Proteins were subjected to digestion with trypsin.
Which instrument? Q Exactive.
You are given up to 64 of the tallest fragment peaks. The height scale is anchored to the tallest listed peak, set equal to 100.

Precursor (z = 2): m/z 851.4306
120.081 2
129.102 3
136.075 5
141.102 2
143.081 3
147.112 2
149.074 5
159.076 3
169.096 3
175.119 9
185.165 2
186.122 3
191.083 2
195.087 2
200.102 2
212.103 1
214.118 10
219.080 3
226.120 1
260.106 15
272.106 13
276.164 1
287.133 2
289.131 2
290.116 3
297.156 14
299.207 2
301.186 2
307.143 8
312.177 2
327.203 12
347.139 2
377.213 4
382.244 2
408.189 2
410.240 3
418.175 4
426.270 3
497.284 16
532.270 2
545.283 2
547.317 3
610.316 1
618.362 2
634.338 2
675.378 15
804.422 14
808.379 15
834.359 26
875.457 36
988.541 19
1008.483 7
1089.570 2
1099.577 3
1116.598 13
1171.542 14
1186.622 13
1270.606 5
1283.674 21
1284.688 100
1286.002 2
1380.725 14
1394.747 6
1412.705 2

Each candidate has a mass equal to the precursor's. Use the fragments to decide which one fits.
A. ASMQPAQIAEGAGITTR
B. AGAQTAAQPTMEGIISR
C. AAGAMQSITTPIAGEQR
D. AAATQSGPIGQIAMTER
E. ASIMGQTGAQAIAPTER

Answer: A, ASMQPAQIAEGAGITTR.

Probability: 0.99
Assignments:
y13	1284.688
y9	875.457
y10	988.541
y7	675.378
internal-MQ	260.106
internal-QPA	297.156
y8	804.422
y11	1116.598
b3-H2O	272.106
y1	175.119
y14-H2O	1394.747
b4	418.175
y3	377.213
y11-NH3	1099.577
internal-PAQI	410.240
y5	547.317
b2	159.076
internal-PA	169.096
b3	290.116
internal-SM	219.080
internal-SMQ	347.139
internal-SM-CO	191.083
internal-PA-CO	141.102
y6	618.362
internal-AQ	200.102
y13-NH3++	634.338
internal-PAQIAE	610.316
internal-QP	226.120
y2	276.164